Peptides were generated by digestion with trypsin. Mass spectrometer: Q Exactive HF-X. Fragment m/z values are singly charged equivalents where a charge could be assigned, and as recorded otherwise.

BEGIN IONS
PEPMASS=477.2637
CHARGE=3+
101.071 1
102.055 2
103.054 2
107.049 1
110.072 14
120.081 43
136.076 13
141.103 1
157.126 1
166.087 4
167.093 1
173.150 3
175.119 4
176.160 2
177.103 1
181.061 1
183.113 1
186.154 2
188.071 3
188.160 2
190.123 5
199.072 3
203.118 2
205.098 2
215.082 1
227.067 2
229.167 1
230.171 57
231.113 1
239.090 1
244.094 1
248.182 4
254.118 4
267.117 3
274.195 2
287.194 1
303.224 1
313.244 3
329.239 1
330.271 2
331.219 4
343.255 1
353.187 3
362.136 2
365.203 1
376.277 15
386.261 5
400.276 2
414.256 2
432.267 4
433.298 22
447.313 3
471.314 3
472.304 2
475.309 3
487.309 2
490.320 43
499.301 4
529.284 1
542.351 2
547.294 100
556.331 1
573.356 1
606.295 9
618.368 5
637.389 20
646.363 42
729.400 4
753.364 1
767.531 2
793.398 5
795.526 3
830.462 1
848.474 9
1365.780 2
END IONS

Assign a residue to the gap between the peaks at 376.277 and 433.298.
Gap 57.021: glycine (G), residue mass 57.021.

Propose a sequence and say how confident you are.
1. (tmt)-TTDVM(ox)FGGK(tmt) | almost certain, 99%

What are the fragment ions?
imm. F 120.081
internal FG-CO 177.103
internal FG 205.098
tag ion 230.171
a1 303.224
b1 331.219
y1 376.277
b2-H2O 414.256
b2 432.267
y2 433.298
y3 490.320
b3-H2O 529.284
b3 547.294
a4 618.368
y4 637.389
b4 646.363
b5-CH4SO 729.400
b5 793.398

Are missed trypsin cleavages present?
No site was missed.